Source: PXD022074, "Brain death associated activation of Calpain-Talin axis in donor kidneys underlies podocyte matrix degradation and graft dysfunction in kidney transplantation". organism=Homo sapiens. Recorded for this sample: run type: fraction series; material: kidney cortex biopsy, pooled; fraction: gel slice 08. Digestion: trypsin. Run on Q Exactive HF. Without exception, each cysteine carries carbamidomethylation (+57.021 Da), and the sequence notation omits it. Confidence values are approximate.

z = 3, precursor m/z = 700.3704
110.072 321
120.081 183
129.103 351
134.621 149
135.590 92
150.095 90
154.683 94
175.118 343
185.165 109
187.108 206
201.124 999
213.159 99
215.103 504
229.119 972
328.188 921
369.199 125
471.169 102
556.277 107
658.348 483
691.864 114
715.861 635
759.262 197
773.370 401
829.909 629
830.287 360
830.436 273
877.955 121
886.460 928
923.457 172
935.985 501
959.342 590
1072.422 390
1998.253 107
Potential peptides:
1) DLVIIDDRHVYTQQEVR: 0.99
Mods: none
Chemical formula: C91H147N27O30
Monoisotopic mass: 2098.0807 Da
Precursor mass error: +4.1 ppm
Intensity explained: 65%
Bonds covered: 8 of 16
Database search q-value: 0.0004
Protein match: Polyphosphoinositide phosphatase (FIG4, Q92562)
Species: Homo sapiens
Neutral mass: 2098.089 Da
Order taken from the database: D1-L2, R8-V10, Y11-V16
Fragment matches: {"201.12": "a2", "229.12": "b2", "886.46": "y14++", "328.19": "b3", "715.86": "y11++", "829.91": "y13++", "935.99": "y15++", "658.35": "y10++", "773.37": "y12++", "175.12": "y1", "110.07": "imm. H", "923.46": "y7", "877.96": "y14-NH3++", "185.17": "int(LV-CO)", "213.16": "int(LV)"}